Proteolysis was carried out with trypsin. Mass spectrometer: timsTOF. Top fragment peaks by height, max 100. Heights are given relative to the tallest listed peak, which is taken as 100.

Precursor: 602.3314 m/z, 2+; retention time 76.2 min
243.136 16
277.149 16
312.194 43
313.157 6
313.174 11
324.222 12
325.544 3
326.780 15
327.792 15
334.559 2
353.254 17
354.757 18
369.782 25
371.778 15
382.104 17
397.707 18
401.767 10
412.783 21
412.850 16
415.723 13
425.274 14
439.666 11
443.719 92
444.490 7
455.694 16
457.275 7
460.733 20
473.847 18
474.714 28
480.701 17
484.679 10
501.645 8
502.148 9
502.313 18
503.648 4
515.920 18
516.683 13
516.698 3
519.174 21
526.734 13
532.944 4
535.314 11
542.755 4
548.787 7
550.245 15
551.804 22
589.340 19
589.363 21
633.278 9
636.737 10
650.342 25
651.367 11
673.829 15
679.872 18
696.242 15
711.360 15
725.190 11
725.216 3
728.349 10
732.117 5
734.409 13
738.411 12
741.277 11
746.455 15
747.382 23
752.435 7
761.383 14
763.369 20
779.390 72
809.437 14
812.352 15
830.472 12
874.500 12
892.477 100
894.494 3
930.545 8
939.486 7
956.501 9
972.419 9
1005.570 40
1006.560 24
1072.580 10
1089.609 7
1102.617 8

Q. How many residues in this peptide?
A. 11 residues.

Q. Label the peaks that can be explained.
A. 535.314 (y5), 650.342 (y6 +D), 779.390 (y7 +E), 892.477 (y8 +L), 1005.570 (y9 +L), 1102.617 (y10 +P), 551.804 (y10++), 312.194 (b3 +TPL), 425.274 (b4 +L), 761.383 (y7-H2O)

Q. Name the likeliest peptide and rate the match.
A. TPLLEDLAGFK - very strong

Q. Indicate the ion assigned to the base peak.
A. mz=892.477; ion=y8; description=the last 8 residues (LEDLAGFK), charge 1+

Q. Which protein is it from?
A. Marker of proliferation Ki-67 (MKI67, E1BPD7), residues 1478 to 1488.

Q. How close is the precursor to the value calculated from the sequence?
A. Expected m/z 602.3346; deviation -5.3 ppm.